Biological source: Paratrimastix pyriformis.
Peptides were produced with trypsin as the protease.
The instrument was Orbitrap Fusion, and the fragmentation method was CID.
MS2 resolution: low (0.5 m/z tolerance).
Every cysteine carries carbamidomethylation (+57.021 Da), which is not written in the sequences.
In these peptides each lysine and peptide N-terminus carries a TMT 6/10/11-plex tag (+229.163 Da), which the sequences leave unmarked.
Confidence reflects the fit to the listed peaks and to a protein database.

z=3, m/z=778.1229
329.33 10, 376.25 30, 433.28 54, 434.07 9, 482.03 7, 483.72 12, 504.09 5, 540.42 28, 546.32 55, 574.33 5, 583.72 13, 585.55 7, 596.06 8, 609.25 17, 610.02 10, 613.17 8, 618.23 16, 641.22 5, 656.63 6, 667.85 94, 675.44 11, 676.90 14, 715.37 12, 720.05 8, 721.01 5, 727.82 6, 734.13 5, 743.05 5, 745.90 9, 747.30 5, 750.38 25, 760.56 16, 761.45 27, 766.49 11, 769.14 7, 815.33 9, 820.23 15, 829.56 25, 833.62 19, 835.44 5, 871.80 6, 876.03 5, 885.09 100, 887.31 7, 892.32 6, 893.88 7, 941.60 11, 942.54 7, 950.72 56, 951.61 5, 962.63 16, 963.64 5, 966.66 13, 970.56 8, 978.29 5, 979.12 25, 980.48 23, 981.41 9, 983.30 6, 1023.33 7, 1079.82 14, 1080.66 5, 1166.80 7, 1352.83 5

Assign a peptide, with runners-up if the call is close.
{"VPAVQEILSSVFGTELGK": 0.99}

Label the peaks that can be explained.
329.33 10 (b1), 376.25 30 (y1), 433.28 54 (y2), 434.07 9 (?), 482.03 7 (?), 483.72 12 (?), 504.09 5 (?), 540.42 28 (y8(2+) or b8(2+)), 546.32 55 (y3), 574.33 5 (?), 583.72 13 (y9(2+) or b9(2+)), 585.55 7 (?), 596.06 8 (?), 609.25 17 (?), 610.02 10 (?), 613.17 8 (?), 618.23 16 (?), 641.22 5 (?), 656.63 6 (?), 667.85 94 (b11-18(2+)), 675.44 11 (y4), 676.90 14 (b11(2+)), 715.37 12 (?), 720.05 8 (?), 721.01 5 (?), 727.82 6 (?), 734.13 5 (?), 743.05 5 (?), 745.90 9 (?), 747.30 5 (?), 750.38 25 (b12(2+)), 760.56 16 (?), 761.45 27 (?), 766.49 11 (?), 769.14 7 (?), 815.33 9 (?), 820.23 15 (?), 829.56 25 (b14(2+)), 833.62 19 (y6), 835.44 5 (b6-18), 871.80 6 (?), 876.03 5 (?), 885.09 100 (b15-18(2+)), 887.31 7 (?), 892.32 6 (?), 893.88 7 (?), 941.60 11 (b16-18(2+)), 942.54 7 (?), 950.72 56 (b16(2+)), 951.61 5 (?), 962.63 16 (y7-18), 963.64 5 (?), 966.66 13 (b7), 970.56 8 (?), 978.29 5 (?), 979.12 25 (b17(2+)), 980.48 23 (y7), 981.41 9 (y7 13C), 983.30 6 (?), 1023.33 7 (?), 1079.82 14 (b8 or y8), 1080.66 5 (?), 1166.80 7 (?), 1352.83 5 (b11)

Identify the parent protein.
Hypoxia up-regulated protein 1 (PAPYR_1674, A0ABQ8UYX5), residues 452 to 469.

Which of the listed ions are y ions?
y1, y2, y3, y4, y6 and y7.

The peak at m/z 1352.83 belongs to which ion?
mz=1352.83; ion=b11; description=the first 11 residues (VPAVQEILSSV), charge 1+

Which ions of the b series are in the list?
b1, b7, b11, b12, b14, b16 and b17.